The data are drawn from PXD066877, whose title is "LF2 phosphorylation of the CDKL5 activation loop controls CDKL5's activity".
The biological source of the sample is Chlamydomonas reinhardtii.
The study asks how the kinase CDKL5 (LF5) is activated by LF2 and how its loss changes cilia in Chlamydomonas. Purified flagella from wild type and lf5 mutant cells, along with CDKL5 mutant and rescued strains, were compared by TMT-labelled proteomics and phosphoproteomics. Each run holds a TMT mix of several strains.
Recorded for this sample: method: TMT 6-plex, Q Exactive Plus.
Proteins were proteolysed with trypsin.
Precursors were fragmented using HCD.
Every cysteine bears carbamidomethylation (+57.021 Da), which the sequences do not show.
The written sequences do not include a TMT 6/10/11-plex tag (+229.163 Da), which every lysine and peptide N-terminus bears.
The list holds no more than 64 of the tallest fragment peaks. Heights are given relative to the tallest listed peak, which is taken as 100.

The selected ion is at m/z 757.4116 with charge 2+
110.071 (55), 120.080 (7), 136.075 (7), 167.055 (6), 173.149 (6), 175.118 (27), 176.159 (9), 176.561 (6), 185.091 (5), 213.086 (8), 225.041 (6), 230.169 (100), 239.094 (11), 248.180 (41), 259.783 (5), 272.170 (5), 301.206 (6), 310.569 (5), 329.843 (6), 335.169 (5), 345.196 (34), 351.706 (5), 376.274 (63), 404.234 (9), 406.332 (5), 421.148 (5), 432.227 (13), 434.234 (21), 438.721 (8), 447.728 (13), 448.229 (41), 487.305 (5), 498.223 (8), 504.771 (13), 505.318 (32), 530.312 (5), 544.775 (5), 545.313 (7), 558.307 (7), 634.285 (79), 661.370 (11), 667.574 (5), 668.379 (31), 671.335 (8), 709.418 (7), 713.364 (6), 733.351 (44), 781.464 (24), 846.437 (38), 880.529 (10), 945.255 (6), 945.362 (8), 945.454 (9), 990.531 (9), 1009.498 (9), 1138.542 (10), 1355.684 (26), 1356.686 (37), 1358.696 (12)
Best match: DSSDVIYEK
Chance of being right: 99%
Not ruled out: nothing close
Elemental formula: C61[13C]8H110N12[15N]2O23
Calculated mass: 1512.8077 Da
Bond coverage: 7 of 8
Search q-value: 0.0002
Neutral mass: 1512.809 Da
Residues the ladder does not order: S3-D4
Matched peaks: 376.274 y1+ | 505.318 y2+ | 668.379 y3+ | 781.464 y4+ | 880.529 y5+ | 345.196 b1+ | 432.227 b2+ | 634.285 b4+ | 733.351 b5+ | 846.437 b6+ | 1009.498 b7+ | 1138.542 b8+ | 487.305 y2-H2O+ | 404.234 a2+ | 136.075 Imm-Y | 230.169 cleaved tag